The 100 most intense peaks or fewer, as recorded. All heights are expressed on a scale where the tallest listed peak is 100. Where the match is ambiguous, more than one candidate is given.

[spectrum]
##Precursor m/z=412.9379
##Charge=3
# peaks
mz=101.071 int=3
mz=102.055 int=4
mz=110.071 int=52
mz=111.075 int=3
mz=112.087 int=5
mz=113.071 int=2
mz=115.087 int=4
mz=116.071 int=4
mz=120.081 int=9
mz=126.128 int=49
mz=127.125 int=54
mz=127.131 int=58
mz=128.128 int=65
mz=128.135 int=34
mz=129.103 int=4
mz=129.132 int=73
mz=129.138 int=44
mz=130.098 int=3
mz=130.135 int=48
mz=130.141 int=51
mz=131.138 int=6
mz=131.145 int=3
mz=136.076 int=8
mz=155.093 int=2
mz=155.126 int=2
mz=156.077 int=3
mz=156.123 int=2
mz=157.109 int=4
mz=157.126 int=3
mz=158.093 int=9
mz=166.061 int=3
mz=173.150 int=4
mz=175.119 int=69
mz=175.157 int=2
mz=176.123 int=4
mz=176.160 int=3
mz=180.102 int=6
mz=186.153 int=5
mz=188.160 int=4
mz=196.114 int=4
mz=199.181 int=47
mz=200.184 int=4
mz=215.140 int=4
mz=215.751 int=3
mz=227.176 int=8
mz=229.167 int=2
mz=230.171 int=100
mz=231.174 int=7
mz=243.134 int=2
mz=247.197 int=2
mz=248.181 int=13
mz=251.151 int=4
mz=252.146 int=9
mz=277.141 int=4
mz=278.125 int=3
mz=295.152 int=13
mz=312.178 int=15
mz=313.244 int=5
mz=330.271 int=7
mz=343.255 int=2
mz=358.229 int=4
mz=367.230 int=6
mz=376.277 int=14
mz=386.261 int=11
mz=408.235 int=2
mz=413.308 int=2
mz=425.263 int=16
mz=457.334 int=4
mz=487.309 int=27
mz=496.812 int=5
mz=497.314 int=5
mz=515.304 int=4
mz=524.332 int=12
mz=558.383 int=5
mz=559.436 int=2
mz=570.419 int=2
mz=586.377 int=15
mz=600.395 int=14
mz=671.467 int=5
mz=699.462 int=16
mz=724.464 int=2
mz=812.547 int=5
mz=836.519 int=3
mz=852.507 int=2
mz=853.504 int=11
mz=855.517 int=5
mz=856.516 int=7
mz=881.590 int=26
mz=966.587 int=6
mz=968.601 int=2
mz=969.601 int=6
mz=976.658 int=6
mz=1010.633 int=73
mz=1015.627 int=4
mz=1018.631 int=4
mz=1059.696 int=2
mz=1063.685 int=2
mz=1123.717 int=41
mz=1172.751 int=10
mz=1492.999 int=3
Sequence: IIEK(+229.16)VIHR
Confidence: 99%
PTMs: a TMT 6/10/11-plex tag on K4
Theoretical neutral mass: 1235.7917 Da
Intensity explained: 81%
Backbone bonds with an ion: 7 of 7
Species: Homo sapiens
Precursor neutral mass: 1235.792 Da
Order not fixed by the main ion series: none
Peaks accounted for:
mz,ion
175.12,y1
312.18,y2
425.26,y3
524.33,y4
881.59,y5
1010.63,y6
1123.72,y7
227.18,b2
812.55,b5
157.11,y1-18
158.09,y1-17
295.15,y2-17
408.24,y3-17
496.81,y6-18^2+
199.18,a2
215.14,internal-IE-28
243.13,internal-IE
251.15,internal-IH
457.33,internal-K(+229.16)V
487.31,internal-EK(+229.16)
570.42,internal-K(+229.16)VI
586.38,internal-EK(+229.16)V
600.40,internal-IEK(+229.16)
699.46,internal-IEK(+229.16)V
102.06,E immonium
110.07,H immonium
112.09,R-17 immonium
230.17,intact tag
126.13,reporter ion
127.13,reporter ion
127.13,reporter ion
128.13,reporter ion
128.14,reporter ion
129.13,reporter ion
129.14,reporter ion
130.14,reporter ion
130.14,reporter ion
131.14,reporter ion
131.15,reporter ion
111.08,H immonium isotope
176.12,y1 isotope
200.18,a2 isotope
231.17,intact tag isotope
497.31,y6-18^2+ isotope

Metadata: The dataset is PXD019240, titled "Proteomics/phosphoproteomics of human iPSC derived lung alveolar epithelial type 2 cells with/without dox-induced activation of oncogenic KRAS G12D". Source species: Homo sapiens. Recorded for this sample: strain: iPSC line with NKX2-1 GFP and SFTPC tdTomato reporters; material: iPSC-derived alveolar epithelial type 2 cells; genotype: doxycycline-inducible KRAS G12D in AAVS1; extract: whole proteome; tmt mix: doxycycline vs vehicle. Proteolytic enzyme: trypsin. These spectra were measured on Q Exactive HF-X. Note that fragments of known charge are reported as if singly charged.